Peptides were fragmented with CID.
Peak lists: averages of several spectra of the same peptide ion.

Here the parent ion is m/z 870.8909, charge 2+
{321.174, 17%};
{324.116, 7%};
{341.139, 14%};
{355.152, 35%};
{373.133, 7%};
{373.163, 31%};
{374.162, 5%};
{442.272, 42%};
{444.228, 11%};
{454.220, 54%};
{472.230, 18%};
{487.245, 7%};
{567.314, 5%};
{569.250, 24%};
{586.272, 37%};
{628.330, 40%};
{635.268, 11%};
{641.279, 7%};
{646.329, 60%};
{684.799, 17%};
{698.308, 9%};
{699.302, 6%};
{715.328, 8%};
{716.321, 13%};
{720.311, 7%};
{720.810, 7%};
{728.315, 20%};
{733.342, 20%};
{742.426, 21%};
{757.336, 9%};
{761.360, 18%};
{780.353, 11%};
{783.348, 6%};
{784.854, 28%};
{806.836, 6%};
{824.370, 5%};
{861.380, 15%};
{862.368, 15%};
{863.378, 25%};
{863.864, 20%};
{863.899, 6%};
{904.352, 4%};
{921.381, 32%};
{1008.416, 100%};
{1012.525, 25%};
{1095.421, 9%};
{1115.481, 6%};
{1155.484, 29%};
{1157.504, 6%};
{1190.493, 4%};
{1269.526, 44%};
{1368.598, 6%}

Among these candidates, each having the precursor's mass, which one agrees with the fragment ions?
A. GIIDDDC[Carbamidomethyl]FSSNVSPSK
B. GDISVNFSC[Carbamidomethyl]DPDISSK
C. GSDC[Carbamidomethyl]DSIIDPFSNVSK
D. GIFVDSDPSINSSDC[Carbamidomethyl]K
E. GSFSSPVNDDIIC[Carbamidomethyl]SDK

Answer: B
Compare the matched b and y ions: 0 for A, 17 for B, 0 for C, 0 for D and 0 for E.

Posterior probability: 99%
Ion assignments:
* 321.17 = y3
* 355.15 = b4-H2O
* 373.16 = b4
* 374.16 = b4 M+1
* 454.22 = b5-H2O
* 472.23 = b5
* 569.25 = b6-NH3
* 586.27 = b6
* 628.33 = y6-H2O
* 635.27 = y11²⁺
* 646.33 = y6
* 684.80 = y12²⁺
* 715.33 = b7-H2O
* 716.32 = b7-NH3
* 728.32 = y13²⁺
* 733.34 = b7
* 761.36 = y7
* 784.85 = y14²⁺
* 862.37 = p-NH3²⁺
* 904.35 = y8-NH3
* 921.38 = y8
* 1008.42 = y9
* 1095.42 = b10
* 1155.48 = y10
* 1269.53 = y11
* 1368.60 = y12